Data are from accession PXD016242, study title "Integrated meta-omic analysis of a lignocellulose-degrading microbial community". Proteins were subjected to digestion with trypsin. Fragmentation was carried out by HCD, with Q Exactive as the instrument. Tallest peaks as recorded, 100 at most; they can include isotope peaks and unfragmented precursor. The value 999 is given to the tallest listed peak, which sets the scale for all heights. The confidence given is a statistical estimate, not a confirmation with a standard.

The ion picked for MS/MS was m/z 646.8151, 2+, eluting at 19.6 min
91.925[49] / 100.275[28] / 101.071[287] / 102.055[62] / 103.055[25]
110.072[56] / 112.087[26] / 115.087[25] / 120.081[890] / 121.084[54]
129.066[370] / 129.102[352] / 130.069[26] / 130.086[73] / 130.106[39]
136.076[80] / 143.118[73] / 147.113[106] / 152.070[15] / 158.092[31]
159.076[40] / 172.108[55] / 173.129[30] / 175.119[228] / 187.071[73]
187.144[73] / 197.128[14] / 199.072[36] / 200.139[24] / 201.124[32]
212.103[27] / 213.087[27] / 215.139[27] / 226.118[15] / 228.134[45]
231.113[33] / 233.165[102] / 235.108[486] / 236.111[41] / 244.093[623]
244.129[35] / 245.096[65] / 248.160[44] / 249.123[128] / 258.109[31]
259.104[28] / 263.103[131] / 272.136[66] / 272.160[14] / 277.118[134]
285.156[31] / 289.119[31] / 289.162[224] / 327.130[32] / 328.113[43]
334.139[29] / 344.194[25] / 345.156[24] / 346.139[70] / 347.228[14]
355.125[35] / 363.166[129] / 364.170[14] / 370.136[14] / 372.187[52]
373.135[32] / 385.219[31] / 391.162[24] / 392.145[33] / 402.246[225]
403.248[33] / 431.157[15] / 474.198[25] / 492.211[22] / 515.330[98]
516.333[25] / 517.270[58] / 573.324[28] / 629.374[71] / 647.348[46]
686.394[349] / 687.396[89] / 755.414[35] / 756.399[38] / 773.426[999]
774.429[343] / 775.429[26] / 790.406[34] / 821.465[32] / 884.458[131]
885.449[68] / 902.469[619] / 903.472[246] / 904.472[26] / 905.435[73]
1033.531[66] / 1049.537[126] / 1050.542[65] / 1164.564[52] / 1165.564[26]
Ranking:
#1 GADFESGNIINR (confidence 50%)
#2 GADFESGNLINR (confidence 50%)
I/L variants: identical fragment masses.
Observed mass: 1291.616 Da
Identified fragments under the best match: 175.119 -> y1; 289.162 -> y2; 402.246 -> y3; 515.330 -> y4; 629.374 -> y5; 686.394 -> y6; 773.426 -> y7; 902.469 -> y8; 1049.537 -> y9; 1164.564 -> y10; 129.066 -> b2; 244.093 -> b3; 391.162 -> b4; 158.092 -> y1-17; 272.136 -> y2-17; 385.219 -> y3-17; 755.414 -> y7-18; 756.399 -> y7-17; 884.458 -> y8-18; 885.449 -> y8-17; 101.071 -> a2; 363.166 -> a4; 159.076 -> int. AD-28; 187.071 -> int. AD; 200.139 -> int. NI-28; 228.134 -> int. NI; 235.108 -> int. DF-28; 249.123 -> int. FE-28; 259.104 -> int. SGN; 263.103 -> int. DF; 277.118 -> int. FE; 285.156 -> int. GNI; 334.139 -> int. ADF; 372.187 -> int. SGNI; 392.145 -> int. DFE; 102.055 -> immonium E; 112.087 -> immonium R-17; 120.081 -> immonium F; 121.084 -> immonium F isotope; 130.069 -> b2 isotope; 236.111 -> int. DF-28 isotope; 245.096 -> b3 isotope; 364.170 -> a4 isotope; 403.248 -> y3 isotope; 516.333 -> y4 isotope; 687.396 -> y6 isotope; 774.429 -> y7 isotope; 775.429 -> y7 2nd isotope; 903.472 -> y8 isotope; 904.472 -> y8 2nd isotope; 1050.542 -> y9 isotope; 1165.564 -> y10 isotope